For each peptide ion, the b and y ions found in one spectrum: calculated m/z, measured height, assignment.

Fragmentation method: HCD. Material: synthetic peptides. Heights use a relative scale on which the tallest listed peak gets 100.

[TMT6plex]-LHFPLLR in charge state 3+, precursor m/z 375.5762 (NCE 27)
(175.1190, 7.0) y_1
(240.6602, 30.0) b_2^2+
(249.6736, 38.0) y_4^2+
(288.2030, 7.0) y_2
(314.1944, 6.0) b_3^2+
(323.2078, 6.0) y_5^2+
(343.2543, 20.0) b_1
(362.7208, 1.0) b_4^2+
(401.2871, 14.0) y_3
(480.3132, 94.0) b_2
(498.3398, 100.0) y_4
(627.3816, 8.0) b_3
(645.4083, 5.0) y_5

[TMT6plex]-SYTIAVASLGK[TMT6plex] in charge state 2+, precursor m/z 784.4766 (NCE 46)
(317.2022, 84.0) b_1
(376.2757, 30.0) y_1
(433.2972, 38.0) y_2
(480.2656, 65.0) b_2
(546.3813, 9.0) y_3
(581.3132, 100.0) b_3
(633.4133, 15.0) y_4
(694.3973, 49.0) b_4
(704.4504, 12.0) y_5
(765.4344, 51.0) b_5
(803.5188, 4.0) y_6
(864.5028, 18.0) b_6
(874.5559, 6.0) y_7
(935.5400, 6.0) b_7

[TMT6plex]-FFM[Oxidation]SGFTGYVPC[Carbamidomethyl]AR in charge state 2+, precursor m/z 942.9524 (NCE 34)
(175.1190, 44.0) y_1
(246.1561, 10.0) y_2
(377.2386, 100.0) b_1
(406.1867, 5.0) y_3
(503.2395, 91.0) y_4
(524.3070, 47.0) b_2
(602.3079, 14.0) y_5
(671.3424, 11.0) b_3
(765.3712, 4.0) y_6
(815.3959, 4.0) b_5
(822.3927, 39.0) y_7
(923.4404, 20.0) y_8
(962.4644, 11.0) b_6
(1063.5120, 5.0) b_7
(1070.5088, 8.0) y_9
(1120.5334, 6.0) b_8
(1127.5303, 31.0) y_10
(1214.5623, 27.0) y_11
(1283.5968, 10.0) b_9
(1382.6653, 8.0) b_10
(1508.6661, 4.0) y_13

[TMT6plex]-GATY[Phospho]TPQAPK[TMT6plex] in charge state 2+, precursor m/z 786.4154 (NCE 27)
(287.1917, 7.0) b_1
(358.2288, 15.0) b_2
(376.2757, 6.0) y_1
(459.2765, 6.0) b_3
(473.3285, 100.0) y_2
(544.3656, 35.0) y_3
(672.4242, 2.0) y_4
(702.3062, 7.0) b_4
(769.4769, 32.0) y_5
(803.3538, 27.0) b_5
(870.5247, 6.0) y_6
(1028.4651, 19.0) b_7
(1099.5022, 40.0) b_8
(1113.5543, 3.0) y_7
(1214.6019, 7.0) y_8

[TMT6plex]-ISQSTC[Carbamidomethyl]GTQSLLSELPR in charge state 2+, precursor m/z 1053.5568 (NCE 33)
(175.1190, 6.0) y_1
(272.1717, 9.0) y_2
(343.2543, 100.0) b_1
(385.2558, 9.0) y_3
(430.2863, 8.0) b_2
(514.2984, 2.0) y_4
(558.3448, 8.0) b_3
(601.3304, 4.0) y_5
(645.3769, 5.0) b_4
(714.4145, 4.0) y_6
(746.4246, 6.0) b_5
(827.4985, 2.0) y_7
(906.4553, 4.0) b_6
(914.5306, 4.0) y_8
(963.4767, 4.0) b_7
(1042.5891, 2.0) y_9
(1064.5244, 4.0) b_8
(1143.6368, 2.0) y_10
(1192.5830, 3.0) b_9
(1200.6583, 5.0) y_11
(1279.6150, 4.0) b_10
(1360.6890, 6.0) y_12
(1392.6991, 2.0) b_11
(1461.7366, 4.0) y_13
(1505.7831, 3.0) b_12
(1548.7687, 7.0) y_14
(1676.8273, 3.0) y_15
(1721.8578, 2.0) b_14
(1763.8593, 11.0) y_16
(1931.9945, 2.0) b_16

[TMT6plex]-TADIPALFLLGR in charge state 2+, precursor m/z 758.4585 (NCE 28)
(175.1190, 10.0) y_1
(232.1404, 2.0) y_2
(331.2179, 16.0) b_1
(345.2245, 3.0) y_3
(402.2550, 9.0) b_2
(458.3085, 3.0) y_4
(517.2819, 100.0) b_3
(605.3770, 2.0) y_5
(630.3660, 32.0) b_4
(718.4610, 2.0) y_6
(798.4559, 7.0) b_6
(886.5509, 33.0) y_8
(911.5400, 10.0) b_7
(999.6349, 59.0) y_9
(1058.6084, 7.0) b_8
(1114.6619, 8.0) y_10
(1171.6924, 5.0) b_9
(1185.6990, 11.0) y_11
(1341.7980, 5.0) b_11

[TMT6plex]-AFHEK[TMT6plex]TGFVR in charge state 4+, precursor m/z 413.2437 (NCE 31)
(175.1190, 24.0) y_1
(274.1874, 5.0) y_2
(293.1710, 43.0) b_3^2+
(301.2073, 31.0) b_1
(357.6923, 24.0) b_4^2+
(357.8832, 20.0) b_5^3+
(391.5658, 3.0) b_6^3+
(401.5663, 11.0) y_8^3+
(410.5729, 6.0) b_7^3+
(421.2558, 7.0) y_3
(448.2757, 100.0) b_2
(450.5891, 6.0) y_9^3+
(459.5957, 3.0) b_8^3+
(468.7950, 72.0) y_6^2+
(478.2773, 25.0) y_4
(492.6186, 3.0) b_9^3+
(533.3163, 87.0) y_7^2+
(536.3212, 2.0) b_5^2+
(579.3250, 31.0) y_5
(585.3347, 19.0) b_3
(601.8458, 8.0) y_8^2+
(615.3558, 2.0) b_7^2+
(675.3800, 2.0) y_9^2+
(688.8900, 1.0) b_8^2+
(714.3773, 2.0) b_4

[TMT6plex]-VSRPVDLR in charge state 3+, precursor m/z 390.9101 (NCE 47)
(175.1190, 62.0) y_1
(202.1186, 8.0) y_3^2+
(286.6895, 6.0) b_3^2+
(288.2030, 100.0) y_2
(300.1792, 1.0) y_5^2+
(329.2386, 23.0) b_1
(335.2159, 3.0) b_4^2+
(384.7501, 1.0) b_5^2+
(403.2299, 5.0) y_3
(416.2707, 9.0) b_2
(442.2636, 5.0) b_6^2+
(502.2984, 2.0) y_4
(599.3511, 5.0) y_5

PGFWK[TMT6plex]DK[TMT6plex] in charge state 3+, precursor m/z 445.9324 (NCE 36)
(155.0815, 49.0) b_2
(302.1499, 11.0) b_3
(376.2757, 35.0) y_1
(423.2472, 3.0) b_5^2+
(424.7839, 49.0) y_3^2+
(491.3027, 25.0) y_2
(517.8236, 66.0) y_4^2+
(591.3578, 38.0) y_5^2+
(619.8685, 100.0) y_6^2+
(848.5605, 2.0) y_3

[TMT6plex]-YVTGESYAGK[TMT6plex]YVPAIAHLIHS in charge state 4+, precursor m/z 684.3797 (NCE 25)
(235.1421, 4.0) y_4^2+
(243.1088, 4.0) y_2
(303.6715, 2.0) y_5^2+
(339.1901, 3.0) y_6^2+
(356.1928, 3.0) y_3
(393.2336, 2.0) b_1
(395.7321, 3.0) y_7^2+
(469.2769, 4.0) y_4
(479.7771, 56.0) y_9^2+
(492.3019, 2.0) b_2
(529.3113, 3.0) y_10^2+
(569.3365, 2.0) y_14^3+
(606.3358, 9.0) y_5
(610.8430, 1.0) y_11^2+
(650.3711, 7.0) b_4
(756.0806, 2.0) b_17^3+
(757.9164, 44.0) b_10^2+
(779.4137, 12.0) b_5
(790.4570, 6.0) y_7
(793.7753, 4.0) b_18^3+
(817.9826, 12.0) y_13^2+
(831.4700, 7.0) b_19^3+
(839.4481, 37.0) b_11^2+
(853.5012, 16.0) y_14^2+
(861.4941, 4.0) y_8
(866.4457, 18.0) b_6
(888.9822, 45.0) b_12^2+
(935.0328, 2.0) y_15^2+
(958.5469, 100.0) y_9
(973.0272, 5.0) b_14^2+
(1029.5090, 6.0) b_7
(1057.6152, 2.0) y_10
(1065.0878, 2.0) b_16^2+
(1220.6786, 2.0) y_11

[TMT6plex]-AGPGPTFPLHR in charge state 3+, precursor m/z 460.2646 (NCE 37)
(120.0811, 55.0) F immonium
(175.1190, 53.0) y_1
(261.6610, 19.0) y_4^2+
(301.2073, 10.0) b_1
(312.1779, 15.0) y_2
(358.2288, 34.0) b_2
(425.2619, 15.0) y_3
(455.2816, 27.0) b_3
(512.3030, 100.0) b_4
(522.3147, 79.0) y_4
(669.3831, 16.0) y_5
(710.4034, 15.0) b_6
(770.4308, 16.0) y_6
(924.5050, 3.0) y_8

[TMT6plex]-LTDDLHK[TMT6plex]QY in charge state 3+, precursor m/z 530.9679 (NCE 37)
(182.0812, 1.0) y_1
(310.1397, 2.0) y_2
(343.2543, 5.0) b_1
(402.7319, 11.0) y_4^2+
(444.3019, 3.0) b_2
(459.2740, 5.0) y_5^2+
(462.7531, 6.0) b_6^2+
(559.3289, 15.0) b_3
(624.8247, 1.0) y_8^2+
(641.3820, 4.0) b_7^2+
(667.3976, 33.0) y_3
(674.3558, 100.0) b_4
(787.4399, 37.0) b_5
(804.4565, 6.0) y_4
(924.4988, 3.0) b_6

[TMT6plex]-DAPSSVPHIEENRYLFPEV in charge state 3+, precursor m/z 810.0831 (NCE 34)
(118.0863, 5.0) y_1
(247.1288, 7.0) y_2
(344.1816, 64.0) y_3
(345.1971, 57.0) b_1
(416.2343, 39.0) b_2
(491.2500, 7.0) y_4
(510.7692, 26.0) b_8^2+
(567.3113, 7.0) b_9^2+
(600.3190, 8.0) b_4
(631.8326, 5.0) b_10^2+
(687.3511, 94.0) b_5
(696.3538, 7.0) b_11^2+
(786.4195, 100.0) b_6
(821.9149, 6.0) y_13^2+
(831.4258, 16.0) b_13^2+
(912.9575, 8.0) b_14^2+
(969.4996, 25.0) b_15^2+
(1037.5415, 12.0) y_8
(1043.0338, 26.0) b_16^2+
(1166.5841, 10.0) y_9
(1295.6266, 26.0) y_10
(1408.7107, 23.0) y_11
(1545.7697, 9.0) y_12
(1642.8224, 11.0) y_13

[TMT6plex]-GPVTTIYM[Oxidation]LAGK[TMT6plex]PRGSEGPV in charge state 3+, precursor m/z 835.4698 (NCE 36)
(215.1390, 47.9) y_2
(272.1605, 14.6) y_3
(287.1917, 62.5) b_1
(483.3128, 31.2) b_3
(578.3378, 10.4) y_9^2+
(584.3605, 31.2) b_4
(606.8485, 20.8) y_10^2+
(642.3671, 33.3) y_11^2+
(685.4082, 100.0) b_5
(698.9091, 27.1) y_12^2+
(798.4105, 68.8) y_8
(798.4922, 75.0) b_6
(853.9994, 31.2) b_12^2+
(961.5556, 50.0) b_7
(1011.5482, 8.3) y_17^2+
(1108.5909, 14.6) b_8
(1109.6088, 14.6) y_19^2+
(1155.6683, 14.6) y_9
(1212.6898, 54.2) y_10
(1283.7269, 50.0) y_11
(1396.8110, 22.9) y_12